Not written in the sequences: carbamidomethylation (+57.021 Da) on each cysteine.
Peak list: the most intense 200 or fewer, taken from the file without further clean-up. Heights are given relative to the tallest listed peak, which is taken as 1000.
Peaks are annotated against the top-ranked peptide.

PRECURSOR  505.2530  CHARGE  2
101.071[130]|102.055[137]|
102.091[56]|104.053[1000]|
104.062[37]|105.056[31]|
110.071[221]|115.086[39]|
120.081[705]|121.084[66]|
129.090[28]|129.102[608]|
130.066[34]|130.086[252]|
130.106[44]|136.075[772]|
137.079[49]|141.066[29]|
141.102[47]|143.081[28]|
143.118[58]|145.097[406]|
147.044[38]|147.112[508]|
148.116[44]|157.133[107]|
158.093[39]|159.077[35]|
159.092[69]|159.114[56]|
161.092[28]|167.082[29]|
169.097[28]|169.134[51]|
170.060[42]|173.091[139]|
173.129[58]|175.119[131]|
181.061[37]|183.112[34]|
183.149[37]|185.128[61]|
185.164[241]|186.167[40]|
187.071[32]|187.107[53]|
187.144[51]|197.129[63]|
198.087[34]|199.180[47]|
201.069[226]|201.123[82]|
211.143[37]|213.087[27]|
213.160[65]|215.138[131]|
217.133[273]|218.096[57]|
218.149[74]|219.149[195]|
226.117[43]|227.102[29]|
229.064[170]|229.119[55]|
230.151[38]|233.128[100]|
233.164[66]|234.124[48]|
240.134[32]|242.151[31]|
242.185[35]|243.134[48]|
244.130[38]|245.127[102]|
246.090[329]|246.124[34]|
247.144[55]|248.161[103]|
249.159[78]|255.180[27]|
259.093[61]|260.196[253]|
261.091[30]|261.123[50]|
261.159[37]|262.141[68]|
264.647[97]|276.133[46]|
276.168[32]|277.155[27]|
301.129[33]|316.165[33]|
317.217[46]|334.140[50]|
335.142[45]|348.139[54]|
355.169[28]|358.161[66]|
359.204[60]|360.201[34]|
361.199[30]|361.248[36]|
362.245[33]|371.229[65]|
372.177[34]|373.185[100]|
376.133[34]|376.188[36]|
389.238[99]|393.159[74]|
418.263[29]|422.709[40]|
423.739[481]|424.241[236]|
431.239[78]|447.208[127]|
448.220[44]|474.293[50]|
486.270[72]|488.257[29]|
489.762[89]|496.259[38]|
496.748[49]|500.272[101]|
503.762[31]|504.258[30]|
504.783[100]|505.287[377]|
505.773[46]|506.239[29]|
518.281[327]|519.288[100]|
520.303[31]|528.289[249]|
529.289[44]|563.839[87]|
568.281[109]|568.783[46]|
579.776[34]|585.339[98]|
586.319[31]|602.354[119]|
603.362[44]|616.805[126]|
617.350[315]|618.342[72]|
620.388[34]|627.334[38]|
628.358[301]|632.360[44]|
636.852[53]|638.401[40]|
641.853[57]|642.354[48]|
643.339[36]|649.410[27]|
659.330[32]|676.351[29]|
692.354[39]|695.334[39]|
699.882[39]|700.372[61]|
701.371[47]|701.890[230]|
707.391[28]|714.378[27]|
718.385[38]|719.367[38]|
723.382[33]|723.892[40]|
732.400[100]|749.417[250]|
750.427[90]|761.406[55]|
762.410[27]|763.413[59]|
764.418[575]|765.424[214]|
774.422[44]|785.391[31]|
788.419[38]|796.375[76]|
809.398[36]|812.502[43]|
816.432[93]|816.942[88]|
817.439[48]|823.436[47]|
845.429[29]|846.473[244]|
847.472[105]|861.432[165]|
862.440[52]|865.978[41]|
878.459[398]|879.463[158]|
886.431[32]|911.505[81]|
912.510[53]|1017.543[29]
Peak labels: 147.112 is y1 +K; 260.196 is y2 +L; 389.238 is y3 +E; 518.281 is y4 +E; 617.350 is y5 +V; 764.418 is y6 +F; 878.459 is y7 +N; 246.090 is b2 +MN; 393.159 is b3 +F; 129.102 is y1-H2O; 130.086 is y1-NH3; 242.185 is y2-H2O; 371.229 is y3-H2O; 500.272 is y4-H2O; 861.432 is y7-NH3; 229.064 is b2-NH3; 376.133 is b3-NH3; 218.096 is a2; 358.161 is int VEE; 372.177 is int EEL; 376.188 is int FVE; 102.055 is imm(E); 104.053 is imm(M); 120.081 is imm(F); 105.056 is imm(M) iso1; 121.084 is imm(F) iso1; 130.106 is y1-H2O iso1; 148.116 is y1 iso1; 519.288 is y4 iso1; 765.424 is y6 iso1; 862.440 is y7-NH3 iso1; 879.463 is y7 iso1
Top hit: MNFVEELK - confident, 99%
PTMs: none; Monoisotopic mass: 1008.4950 Da; Intensity explained: 36%; Bond coverage: 7 of 7; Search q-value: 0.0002; Protein's organism: Bacteroides intestinalis; Order not shown by the fragments: none
Further peaks fit a co-eluting peptide: IGRPITLEDVSAIK/3 at m/z 504.63, with 418.263 is y4; 632.360 is y6; 638.401 is b6; 761.406 is y7

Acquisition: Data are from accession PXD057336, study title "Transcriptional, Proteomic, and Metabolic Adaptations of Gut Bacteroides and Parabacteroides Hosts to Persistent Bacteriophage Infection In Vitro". The enzyme used for digestion was trypsin. MS/MS on Orbitrap Exploris 480, fragmentation by HCD.